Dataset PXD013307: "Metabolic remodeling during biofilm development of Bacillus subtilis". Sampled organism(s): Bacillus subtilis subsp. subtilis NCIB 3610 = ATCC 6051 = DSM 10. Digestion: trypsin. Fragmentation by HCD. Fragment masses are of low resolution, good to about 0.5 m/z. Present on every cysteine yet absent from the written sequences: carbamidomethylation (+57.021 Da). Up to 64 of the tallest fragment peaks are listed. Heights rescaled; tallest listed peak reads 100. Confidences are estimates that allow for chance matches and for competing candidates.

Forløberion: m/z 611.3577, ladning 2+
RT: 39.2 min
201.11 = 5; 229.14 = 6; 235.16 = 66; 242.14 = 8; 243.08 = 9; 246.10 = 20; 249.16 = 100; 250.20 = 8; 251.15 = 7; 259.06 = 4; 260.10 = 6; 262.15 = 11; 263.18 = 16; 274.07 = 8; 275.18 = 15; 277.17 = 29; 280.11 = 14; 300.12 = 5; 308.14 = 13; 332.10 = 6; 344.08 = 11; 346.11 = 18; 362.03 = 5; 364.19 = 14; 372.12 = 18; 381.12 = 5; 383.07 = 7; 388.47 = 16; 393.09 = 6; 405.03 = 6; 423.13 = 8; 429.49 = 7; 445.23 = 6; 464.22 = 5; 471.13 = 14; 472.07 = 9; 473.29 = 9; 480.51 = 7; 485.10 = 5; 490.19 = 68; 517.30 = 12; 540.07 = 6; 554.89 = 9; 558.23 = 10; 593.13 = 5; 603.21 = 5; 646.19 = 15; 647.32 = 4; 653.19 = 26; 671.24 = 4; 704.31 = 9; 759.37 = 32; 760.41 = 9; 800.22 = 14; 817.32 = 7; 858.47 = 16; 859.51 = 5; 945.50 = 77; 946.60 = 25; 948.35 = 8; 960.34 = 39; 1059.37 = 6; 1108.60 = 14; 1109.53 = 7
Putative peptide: LYSVLEELKK
How sure: 99%
Mods: none
Mass error: -0.6 ppm
Bond coverage: 6 of 9
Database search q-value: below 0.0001
From protein: UDP-N-acetylglucosamine--N-acetylmuramyl-(pentapeptide) pyrophosphoryl-undecaprenol N-acetylglucosamine transferase (murG, P37585)
Residues: 354-363
Organism: Bacillus subtilis
Measured neutral mass: 1220.701 Da
Order not shown by the fragments: L5-E6, E7-L8
Annotation:
201.11 = 5 "?"; 229.14 = 6 "?"; 235.16 = 66 "?"; 242.14 = 8 "?"; 243.08 = 9 "?"; 246.10 = 20 "?"; 249.16 = 100 "a2"; 250.20 = 8 "?"; 251.15 = 7 "?"; 259.06 = 4 "b2-18"; 260.10 = 6 "b2-17"; 262.15 = 11 "?"; 263.18 = 16 "?"; 274.07 = 8 "?"; 275.18 = 15 "y2"; 277.17 = 29 "b2"; 280.11 = 14 "?"; 300.12 = 5 "?"; 308.14 = 13 "?"; 332.10 = 6 "?"; 344.08 = 11 "?"; 346.11 = 18 "b3-18"; 362.03 = 5 "?"; 364.19 = 14 "b3"; 372.12 = 18 "?"; 381.12 = 5 "?"; 383.07 = 7 "?"; 388.47 = 16 "?"; 393.09 = 6 "?"; 405.03 = 6 "?"; 423.13 = 8 "?"; 429.49 = 7 "?"; 445.23 = 6 "b4-18"; 464.22 = 5 "?"; 471.13 = 14 "?"; 472.07 = 9 "?"; 473.29 = 9 "?"; 480.51 = 7 "?"; 485.10 = 5 "?"; 490.19 = 68 "?"; 517.30 = 12 "y4"; 540.07 = 6 "?"; 554.89 = 9 "y9^2"; 558.23 = 10 "b5-18"; 593.13 = 5 "?"; 603.21 = 5 "?"; 646.19 = 15 "?"; 647.32 = 4 "?"; 653.19 = 26 "?"; 671.24 = 4 "?"; 704.31 = 9 "?"; 759.37 = 32 "y6"; 760.41 = 9 "y6+i"; 800.22 = 14 "?"; 817.32 = 7 "b7-17"; 858.47 = 16 "y7"; 859.51 = 5 "y7+i"; 945.50 = 77 "y8"; 946.60 = 25 "y8+i"; 948.35 = 8 "?"; 960.34 = 39 "?"; 1059.37 = 6 "?"; 1108.60 = 14 "y9"; 1109.53 = 7 "y9+i"